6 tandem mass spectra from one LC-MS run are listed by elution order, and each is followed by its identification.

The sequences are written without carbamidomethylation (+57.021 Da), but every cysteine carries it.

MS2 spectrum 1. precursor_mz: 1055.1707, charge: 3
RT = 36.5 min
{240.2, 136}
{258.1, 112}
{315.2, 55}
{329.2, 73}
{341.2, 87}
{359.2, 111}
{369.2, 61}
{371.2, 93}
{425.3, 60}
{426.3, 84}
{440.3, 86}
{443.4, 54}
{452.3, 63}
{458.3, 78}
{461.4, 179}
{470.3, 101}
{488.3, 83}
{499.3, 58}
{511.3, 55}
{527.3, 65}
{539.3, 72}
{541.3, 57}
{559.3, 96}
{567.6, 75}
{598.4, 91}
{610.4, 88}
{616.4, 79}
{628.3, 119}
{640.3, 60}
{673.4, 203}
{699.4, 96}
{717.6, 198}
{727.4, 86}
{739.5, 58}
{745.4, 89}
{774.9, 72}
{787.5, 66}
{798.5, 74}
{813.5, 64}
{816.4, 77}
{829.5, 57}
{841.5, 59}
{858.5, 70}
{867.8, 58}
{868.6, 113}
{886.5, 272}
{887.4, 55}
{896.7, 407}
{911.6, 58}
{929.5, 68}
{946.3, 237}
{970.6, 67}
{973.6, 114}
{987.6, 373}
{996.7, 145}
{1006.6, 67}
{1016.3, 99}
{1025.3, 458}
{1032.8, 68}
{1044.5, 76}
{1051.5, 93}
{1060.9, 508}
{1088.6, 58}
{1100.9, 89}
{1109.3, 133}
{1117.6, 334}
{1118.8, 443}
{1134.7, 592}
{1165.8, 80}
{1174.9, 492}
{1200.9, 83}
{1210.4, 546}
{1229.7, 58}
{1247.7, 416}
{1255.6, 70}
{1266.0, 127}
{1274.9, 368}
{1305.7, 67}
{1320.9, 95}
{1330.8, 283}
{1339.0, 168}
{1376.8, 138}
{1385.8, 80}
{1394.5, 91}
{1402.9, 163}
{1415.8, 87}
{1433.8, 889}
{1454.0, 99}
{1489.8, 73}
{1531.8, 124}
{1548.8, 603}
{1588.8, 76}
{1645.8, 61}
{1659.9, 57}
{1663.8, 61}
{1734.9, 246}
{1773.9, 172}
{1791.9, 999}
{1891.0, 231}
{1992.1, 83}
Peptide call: VSATEQEALDAGTVGWDGELFTGRPDWQK
How sure: very strong, 99%
Also possible: none in contention
Peak annotations:
461.4 → y3
673.4 → y5
829.5 → y6
886.5 → y7
987.6 → y8
1134.7 → y9
1247.7 → y10
1376.8 → y11
1433.8 → y12
717.6 → y12++
1548.8 → y13
774.9 → y13++
1734.9 → y14
867.8 → y14++
1791.9 → y15
896.7 → y15++
1891.0 → y16
946.3 → y16++
1992.1 → y17
996.7 → y17++
1025.3 → y18++
1060.9 → y19++
1174.9 → y21++
1210.4 → y22++
1274.9 → y23++
1339.0 → y24++
1454.0 → y26++
258.1 → b3
359.2 → b4
488.3 → b5
616.4 → b6
745.4 → b7
816.4 → b8
929.5 → b9
1044.5 → b10
443.4 → y3-H2O
559.3 → y4-NH3
970.6 → y8-NH3
1229.7 → y10-H2O
1415.8 → y12-H2O
1531.8 → y13-NH3
1773.9 → y15-H2O
1109.3 → y20-H2O++
1165.8 → y21-H2O++
240.2 → b3-H2O
341.2 → b4-H2O
470.3 → b5-H2O
727.4 → b7-H2O
798.5 → b8-H2O
911.6 → b9-H2O
1255.6 → b13-H2O
1006.6 → b20-H2O++
598.4 → b6-H2O or y15+++
1117.6 → y9-NH3 or y20++
887.4 → y7 M+1

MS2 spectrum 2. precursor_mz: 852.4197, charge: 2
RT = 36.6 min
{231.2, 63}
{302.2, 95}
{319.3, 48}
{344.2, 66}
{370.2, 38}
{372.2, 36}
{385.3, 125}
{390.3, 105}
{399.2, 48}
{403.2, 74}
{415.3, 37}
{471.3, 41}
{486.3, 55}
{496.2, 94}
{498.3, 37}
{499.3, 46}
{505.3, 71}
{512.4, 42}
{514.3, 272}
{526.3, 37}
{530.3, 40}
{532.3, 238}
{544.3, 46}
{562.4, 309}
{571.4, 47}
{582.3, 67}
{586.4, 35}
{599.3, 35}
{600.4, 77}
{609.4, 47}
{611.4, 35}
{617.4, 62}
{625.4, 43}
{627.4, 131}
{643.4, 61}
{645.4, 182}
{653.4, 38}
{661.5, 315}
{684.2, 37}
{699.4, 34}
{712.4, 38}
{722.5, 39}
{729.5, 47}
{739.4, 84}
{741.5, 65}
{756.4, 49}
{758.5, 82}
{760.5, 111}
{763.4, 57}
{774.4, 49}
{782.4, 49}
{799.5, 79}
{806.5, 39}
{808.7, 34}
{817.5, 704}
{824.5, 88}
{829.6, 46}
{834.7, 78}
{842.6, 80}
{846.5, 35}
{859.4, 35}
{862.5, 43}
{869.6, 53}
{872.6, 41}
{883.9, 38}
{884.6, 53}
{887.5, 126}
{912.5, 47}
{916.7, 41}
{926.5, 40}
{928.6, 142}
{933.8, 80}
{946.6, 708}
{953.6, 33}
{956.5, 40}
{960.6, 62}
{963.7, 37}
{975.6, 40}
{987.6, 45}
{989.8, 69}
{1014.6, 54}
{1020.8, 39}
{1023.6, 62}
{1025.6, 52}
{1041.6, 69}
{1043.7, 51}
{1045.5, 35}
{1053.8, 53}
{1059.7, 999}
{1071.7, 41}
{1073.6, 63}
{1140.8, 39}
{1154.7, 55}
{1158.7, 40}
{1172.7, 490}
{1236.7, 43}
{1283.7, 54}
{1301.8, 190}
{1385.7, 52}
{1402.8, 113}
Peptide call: DGETEILEGVVGDATAK
How sure: very strong, 99%
Also possible: none in contention
Peak annotations:
319.3 → y3
390.3 → y4
505.3 → y5
562.4 → y6
661.5 → y7
760.5 → y8
817.5 → y9
946.6 → y10
1059.7 → y11
1172.7 → y12
1301.8 → y13
1402.8 → y14
302.2 → b3
403.2 → b4
532.3 → b5
645.4 → b6
758.5 → b7
887.5 → b8
1043.7 → b10
1385.7 → b14
544.3 → y6-H2O
799.5 → y9-H2O
928.6 → y10-H2O
1041.6 → y11-H2O
1154.7 → y12-H2O
1283.7 → y13-H2O
385.3 → b4-H2O
514.3 → b5-H2O
627.4 → b6-H2O
926.5 → b9-H2O
1025.6 → b10-H2O
617.4 → a6

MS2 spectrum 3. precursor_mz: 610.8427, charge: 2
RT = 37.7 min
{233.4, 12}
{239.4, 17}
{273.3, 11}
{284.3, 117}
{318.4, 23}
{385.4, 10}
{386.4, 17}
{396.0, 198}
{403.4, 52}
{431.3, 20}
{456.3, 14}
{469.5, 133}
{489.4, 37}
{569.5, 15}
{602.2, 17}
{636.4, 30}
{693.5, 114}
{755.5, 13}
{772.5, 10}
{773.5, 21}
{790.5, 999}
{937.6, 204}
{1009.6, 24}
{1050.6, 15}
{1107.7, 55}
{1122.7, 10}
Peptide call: LGIFPGFGGTVR
How sure: very strong, 99%
Also possible: none in contention
Peak annotations:
489.4 → y5
636.4 → y6
693.5 → y7
790.5 → y8
396.0 → y8++
937.6 → y9
469.5 → y9++
1107.7 → y11
284.3 → b3
431.3 → b4
773.5 → y8-NH3
403.4 → a4

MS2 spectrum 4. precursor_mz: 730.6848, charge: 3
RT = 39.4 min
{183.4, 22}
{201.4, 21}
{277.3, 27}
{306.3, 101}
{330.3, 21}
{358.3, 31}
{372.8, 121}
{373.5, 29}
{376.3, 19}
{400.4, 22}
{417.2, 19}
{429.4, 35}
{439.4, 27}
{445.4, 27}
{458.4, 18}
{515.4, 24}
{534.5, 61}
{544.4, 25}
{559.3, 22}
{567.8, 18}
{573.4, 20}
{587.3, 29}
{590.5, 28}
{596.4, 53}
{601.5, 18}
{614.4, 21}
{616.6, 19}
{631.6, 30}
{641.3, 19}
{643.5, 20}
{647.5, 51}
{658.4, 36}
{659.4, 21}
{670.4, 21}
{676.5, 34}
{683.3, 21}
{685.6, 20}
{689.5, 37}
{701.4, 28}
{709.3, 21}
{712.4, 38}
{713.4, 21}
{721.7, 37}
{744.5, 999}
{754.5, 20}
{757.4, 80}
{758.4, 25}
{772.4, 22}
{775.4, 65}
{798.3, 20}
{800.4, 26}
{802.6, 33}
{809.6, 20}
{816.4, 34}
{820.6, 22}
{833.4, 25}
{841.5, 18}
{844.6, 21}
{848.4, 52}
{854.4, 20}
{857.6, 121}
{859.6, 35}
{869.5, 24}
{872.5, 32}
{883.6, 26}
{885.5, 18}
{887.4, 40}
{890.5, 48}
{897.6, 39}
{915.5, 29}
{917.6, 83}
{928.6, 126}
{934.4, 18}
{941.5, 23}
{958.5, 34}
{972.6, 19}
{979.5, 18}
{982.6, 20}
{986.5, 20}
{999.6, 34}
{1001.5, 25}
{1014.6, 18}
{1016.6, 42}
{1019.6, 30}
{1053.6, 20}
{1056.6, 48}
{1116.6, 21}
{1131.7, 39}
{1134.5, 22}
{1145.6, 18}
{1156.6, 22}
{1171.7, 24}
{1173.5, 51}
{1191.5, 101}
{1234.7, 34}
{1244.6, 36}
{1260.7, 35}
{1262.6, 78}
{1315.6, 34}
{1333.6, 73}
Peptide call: EFVADNVDEDGAAIPILDMR
How sure: very strong, 99%
Also possible: none in contention
Peak annotations:
306.3 → y2
647.5 → y5
744.5 → y6
372.8 → y6++
857.6 → y7
928.6 → y8
1056.6 → y10
1171.7 → y11
277.3 → b2
676.5 → b6
775.4 → b7
890.5 → b8
1019.6 → b9
1134.5 → b10
1191.5 → b11
1262.6 → b12
1333.6 → b13
772.4 → b15++
982.6 → y9-NH3
358.3 → b3-H2O
757.4 → b7-H2O
1001.5 → b9-H2O
1116.6 → b10-H2O
1173.5 → b11-H2O

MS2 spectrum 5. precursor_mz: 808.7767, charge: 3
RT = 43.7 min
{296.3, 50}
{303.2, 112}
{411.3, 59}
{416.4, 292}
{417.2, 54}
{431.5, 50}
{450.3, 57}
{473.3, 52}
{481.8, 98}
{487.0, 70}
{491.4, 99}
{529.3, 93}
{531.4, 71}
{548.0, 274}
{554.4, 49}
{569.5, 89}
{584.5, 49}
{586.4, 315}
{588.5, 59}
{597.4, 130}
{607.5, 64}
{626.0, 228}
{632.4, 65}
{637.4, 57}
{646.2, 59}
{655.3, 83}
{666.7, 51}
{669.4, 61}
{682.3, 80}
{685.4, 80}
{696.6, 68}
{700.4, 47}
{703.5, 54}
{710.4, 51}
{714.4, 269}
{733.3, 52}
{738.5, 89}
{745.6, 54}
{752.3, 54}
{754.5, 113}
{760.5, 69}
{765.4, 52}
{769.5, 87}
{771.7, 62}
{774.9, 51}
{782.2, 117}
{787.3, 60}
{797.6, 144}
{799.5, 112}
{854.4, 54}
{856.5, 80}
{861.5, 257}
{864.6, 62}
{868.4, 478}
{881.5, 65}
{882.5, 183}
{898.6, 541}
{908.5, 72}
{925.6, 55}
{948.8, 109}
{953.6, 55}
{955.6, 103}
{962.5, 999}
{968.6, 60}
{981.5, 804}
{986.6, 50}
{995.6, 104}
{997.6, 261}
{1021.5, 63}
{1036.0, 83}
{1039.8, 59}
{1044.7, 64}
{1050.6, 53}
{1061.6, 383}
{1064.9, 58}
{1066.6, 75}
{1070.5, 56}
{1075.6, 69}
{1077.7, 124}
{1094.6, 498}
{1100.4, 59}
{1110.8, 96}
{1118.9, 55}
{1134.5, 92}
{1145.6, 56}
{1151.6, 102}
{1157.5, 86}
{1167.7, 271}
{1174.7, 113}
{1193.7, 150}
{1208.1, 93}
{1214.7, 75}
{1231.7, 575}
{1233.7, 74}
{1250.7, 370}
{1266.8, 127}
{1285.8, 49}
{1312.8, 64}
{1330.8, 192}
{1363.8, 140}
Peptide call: VPVVDDENLLVGLVTM(+15.99)QGILQR
How sure: very strong, 99%
Also possible: none in contention
Peak annotations:
303.2 → y2
416.4 → y3
529.3 → y4
586.4 → y5
714.4 → y6
861.5 → y7
962.5 → y8
481.8 → y8++
1061.6 → y9
1174.7 → y10
1231.7 → y11
1330.8 → y12
296.3 → b3
754.5 → b7
868.4 → b8
981.5 → b9
491.4 → b9++
1094.6 → b10
548.0 → b10++
1193.7 → b11
1250.7 → b12
626.0 → b12++
1363.8 → b13
682.3 → b13++
948.8 → b18++
1214.7 → y11-NH3
1312.8 → y12-H2O
1077.7 → b10-NH3
1233.7 → b12-NH3
953.6 → a9
597.4 → b11++ or a6
417.2 → y3 M+1

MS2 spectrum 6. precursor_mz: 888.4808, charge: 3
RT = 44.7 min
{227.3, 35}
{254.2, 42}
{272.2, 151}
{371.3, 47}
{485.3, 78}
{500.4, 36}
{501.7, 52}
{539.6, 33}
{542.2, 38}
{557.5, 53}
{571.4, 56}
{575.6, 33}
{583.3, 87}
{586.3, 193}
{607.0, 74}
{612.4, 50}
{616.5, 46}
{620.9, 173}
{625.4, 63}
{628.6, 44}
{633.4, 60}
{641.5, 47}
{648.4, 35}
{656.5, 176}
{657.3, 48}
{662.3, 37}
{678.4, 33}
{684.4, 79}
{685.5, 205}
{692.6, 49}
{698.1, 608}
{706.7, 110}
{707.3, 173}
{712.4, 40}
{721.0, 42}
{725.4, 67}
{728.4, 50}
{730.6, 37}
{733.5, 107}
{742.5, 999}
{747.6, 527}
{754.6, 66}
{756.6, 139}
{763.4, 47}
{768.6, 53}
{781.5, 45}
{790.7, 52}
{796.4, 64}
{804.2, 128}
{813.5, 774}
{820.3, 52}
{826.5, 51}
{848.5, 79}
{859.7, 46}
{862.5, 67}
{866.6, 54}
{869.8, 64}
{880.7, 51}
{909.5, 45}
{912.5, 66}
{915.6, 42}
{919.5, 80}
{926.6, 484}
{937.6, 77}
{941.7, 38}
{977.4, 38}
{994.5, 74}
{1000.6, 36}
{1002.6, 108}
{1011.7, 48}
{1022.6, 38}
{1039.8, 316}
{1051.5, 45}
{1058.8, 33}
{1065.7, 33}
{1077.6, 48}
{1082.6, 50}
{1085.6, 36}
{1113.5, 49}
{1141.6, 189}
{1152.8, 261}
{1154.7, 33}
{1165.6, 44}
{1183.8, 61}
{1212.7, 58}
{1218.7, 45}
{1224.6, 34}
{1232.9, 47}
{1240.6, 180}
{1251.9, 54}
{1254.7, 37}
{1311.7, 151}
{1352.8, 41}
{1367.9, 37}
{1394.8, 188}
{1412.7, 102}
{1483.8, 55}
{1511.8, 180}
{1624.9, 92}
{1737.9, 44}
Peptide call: GGDYPYRGAGFVATVILLAGVTNVPR
How sure: very strong, 99%
Also possible: none in contention
Peak annotations:
272.2 → y2
371.3 → y3
485.3 → y4
586.3 → y5
685.5 → y6
742.5 → y7
813.5 → y8
926.6 → y9
1152.8 → y11
1251.9 → y12
1352.8 → y13
712.4 → y14++
937.6 → b9
994.5 → b10
1141.6 → b11
1240.6 → b12
620.9 → b12++
1311.7 → b13
656.5 → b13++
1412.7 → b14
706.7 → b14++
1511.8 → b15
756.6 → b15++
1624.9 → b16
1737.9 → b17
254.2 → y2-H2O
848.5 → b8-H2O
977.4 → b10-NH3
1394.8 → b14-H2O
698.1 → b14-H2O++
747.6 → b15-H2O++
1113.5 → a11
804.2 → b16-H2O++ or b16-NH3++
1039.8 → y10 or b21++

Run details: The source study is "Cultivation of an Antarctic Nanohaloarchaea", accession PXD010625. Protein digestion was performed with trypsin. Acquired on Orbitrap Fusion Lumos. The fragment scans are low resolution (about ±0.5 m/z).